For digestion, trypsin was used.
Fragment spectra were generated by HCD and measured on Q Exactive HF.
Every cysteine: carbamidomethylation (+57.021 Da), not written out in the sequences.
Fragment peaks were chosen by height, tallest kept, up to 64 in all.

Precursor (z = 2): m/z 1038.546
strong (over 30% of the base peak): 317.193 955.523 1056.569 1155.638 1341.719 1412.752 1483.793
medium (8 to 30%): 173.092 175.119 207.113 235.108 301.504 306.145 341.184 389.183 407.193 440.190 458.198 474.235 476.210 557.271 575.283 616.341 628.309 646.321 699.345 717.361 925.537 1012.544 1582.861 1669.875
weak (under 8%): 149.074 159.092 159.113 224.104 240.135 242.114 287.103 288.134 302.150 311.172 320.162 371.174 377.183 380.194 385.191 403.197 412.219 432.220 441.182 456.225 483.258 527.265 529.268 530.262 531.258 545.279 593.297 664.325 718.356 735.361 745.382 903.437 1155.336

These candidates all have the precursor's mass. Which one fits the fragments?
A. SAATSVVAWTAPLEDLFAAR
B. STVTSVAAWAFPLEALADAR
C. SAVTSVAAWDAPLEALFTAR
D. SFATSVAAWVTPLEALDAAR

D, sequence SFATSVAAWVTPLEALDAAR. How many b and y ions match? 3 for A, 5 for B, 2 for C and 18 for D.

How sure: 0.99
Annotation: {"175.12": "y1", "317.19": "y3", "432.22": "y4", "616.34": "y6", "745.38": "y7", "955.52": "y9", "1056.57": "y10", "1155.64": "y11", "1341.72": "y12", "1412.75": "y13", "1483.79": "y14", "1582.86": "y15", "235.11": "b2", "306.15": "b3", "407.19": "b4", "593.30": "b6", "664.33": "b7", "735.36": "b8", "288.13": "b3-H2O", "389.18": "b4-H2O", "476.21": "b5-H2O", "575.28": "b6-H2O", "646.32": "b7-H2O", "717.36": "b8-H2O", "903.44": "b9-H2O", "207.11": "a2", "173.09": "internal AT", "302.15": "internal FAT-H2O", "320.16": "internal FAT", "159.09": "immonium W"}